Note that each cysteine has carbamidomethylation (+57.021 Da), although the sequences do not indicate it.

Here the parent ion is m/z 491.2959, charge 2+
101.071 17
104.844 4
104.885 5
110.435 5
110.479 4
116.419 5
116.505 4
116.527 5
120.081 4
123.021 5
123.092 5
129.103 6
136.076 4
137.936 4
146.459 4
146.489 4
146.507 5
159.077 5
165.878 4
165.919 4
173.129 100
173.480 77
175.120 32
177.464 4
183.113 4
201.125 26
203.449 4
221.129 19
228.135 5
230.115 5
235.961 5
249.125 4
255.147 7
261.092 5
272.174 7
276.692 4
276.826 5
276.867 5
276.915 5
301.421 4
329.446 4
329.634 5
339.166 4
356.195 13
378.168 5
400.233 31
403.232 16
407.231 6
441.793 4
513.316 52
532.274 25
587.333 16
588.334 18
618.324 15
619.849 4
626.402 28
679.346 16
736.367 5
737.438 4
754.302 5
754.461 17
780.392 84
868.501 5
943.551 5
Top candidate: LNQILGAPR
Posterior probability: 99%
Chemical formula: C43H76N14O12 | Theoretical neutral mass: 980.5767 Da | Precursor error: +0.5 ppm | Bonds covered: 7 of 8 | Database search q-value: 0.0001 | Protein match: Flagellar protein FliL (DVU_0047, Q72G16) | Position in protein: 151-159 | Neutral mass: 980.577 Da | Order taken from the database: G6-A7
Ions assigned:
101.071 17 immonium Q
104.844 4 n/a
104.885 5 n/a
110.435 5 n/a
110.479 4 n/a
116.419 5 n/a
116.505 4 n/a
116.527 5 n/a
120.081 4 n/a
123.021 5 n/a
123.092 5 n/a
129.103 6 n/a
136.076 4 n/a
137.936 4 n/a
146.459 4 n/a
146.489 4 n/a
146.507 5 n/a
159.077 5 n/a
165.878 4 n/a
165.919 4 n/a
173.129 100 n/a
173.480 77 n/a
175.120 32 y1+
177.464 4 n/a
183.113 4 n/a
201.125 26 n/a
203.449 4 n/a
221.129 19 n/a
228.135 5 b2+
230.115 5 n/a
235.961 5 n/a
249.125 4 n/a
255.147 7 y2-NH3+
261.092 5 n/a
272.174 7 y2+
276.692 4 n/a
276.826 5 n/a
276.867 5 n/a
276.915 5 n/a
301.421 4 n/a
329.446 4 n/a
329.634 5 n/a
339.166 4 b3-NH3+
356.195 13 b3+
378.168 5 n/a
400.233 31 y4+
403.232 16 n/a
407.231 6 n/a
441.793 4 n/a
513.316 52 y5+
532.274 25 n/a
587.333 16 n/a
588.334 18 n/a
618.324 15 n/a
619.849 4 n/a
626.402 28 y6+
679.346 16 n/a
736.367 5 n/a
737.438 4 y7-NH3+
754.302 5 n/a
754.461 17 y7+
780.392 84 n/a
868.501 5 y8+
943.551 5 n/a

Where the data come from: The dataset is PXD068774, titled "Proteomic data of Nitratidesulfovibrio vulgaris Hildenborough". The sample material stems from Nitratidesulfovibrio vulgaris str. Hildenborough. Cell pellets freeze-thaw lysed, deoxycholate, DTT/IAA, in-solution trypsin digestion, BSA spike, C18 ziptip desalting; nanoLC C18 120-min gradient, Orbitrap Fusion positive mode, CID MS2 in ion trap, label-free. Conditions of this sample: strain: Hildenborough DSM 644; material: whole cell pellet; treatment: no sulfamethoxazole; dose: 0 µM; medium: hydrogen, acetate, sulfate; time: day 31, late stationary phase; extract: tryptic digest of crude extract. The digesting enzyme was trypsin. Acquired on Orbitrap Fusion with HCD.